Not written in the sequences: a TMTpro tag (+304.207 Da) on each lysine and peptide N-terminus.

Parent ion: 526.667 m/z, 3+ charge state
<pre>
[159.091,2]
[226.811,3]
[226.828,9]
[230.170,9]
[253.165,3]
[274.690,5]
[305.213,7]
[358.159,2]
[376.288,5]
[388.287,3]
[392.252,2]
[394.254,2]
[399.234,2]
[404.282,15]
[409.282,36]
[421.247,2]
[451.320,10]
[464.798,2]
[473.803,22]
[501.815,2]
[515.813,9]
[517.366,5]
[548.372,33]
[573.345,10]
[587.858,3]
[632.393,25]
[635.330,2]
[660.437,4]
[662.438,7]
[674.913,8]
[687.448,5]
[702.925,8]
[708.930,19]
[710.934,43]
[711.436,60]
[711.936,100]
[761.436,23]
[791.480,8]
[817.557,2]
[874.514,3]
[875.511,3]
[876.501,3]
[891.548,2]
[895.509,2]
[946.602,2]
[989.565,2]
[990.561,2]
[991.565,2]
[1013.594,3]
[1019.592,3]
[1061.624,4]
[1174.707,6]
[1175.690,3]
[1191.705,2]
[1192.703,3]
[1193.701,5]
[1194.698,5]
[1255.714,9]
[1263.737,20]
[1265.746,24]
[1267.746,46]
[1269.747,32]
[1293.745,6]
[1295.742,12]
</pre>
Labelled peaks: y1 at 451.320; y2 at 548.372; y2^2+ at 274.690; y4 at 817.557; y4^2+ at 409.282; y5 at 946.602; y5^2+ at 473.803; y6 at 1061.624; y7 at 1174.707; y7^2+ at 587.858; b1 at 404.282; b2 at 517.366; b3 at 632.393; b4 at 761.436; b5 at 874.514; b6^2+ at 515.813; y3-NH3 at 687.448; y5-H2O^2+ at 464.798; b6-NH3 at 1013.594; a1 at 376.288; int IDE at 358.159; int ELR at 399.234; whole tag at 305.213; b5 M+1 at 875.511
Peptide: VIDELRPK [very high]
Formula: C59[13C]14H126N14[15N]4O19
Theoretical neutral mass: 1576.9798 Da
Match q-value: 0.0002
Neutral mass: 1576.979 Da

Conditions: Peptides were generated by digestion with trypsin. MS used: Orbitrap Fusion Lumos.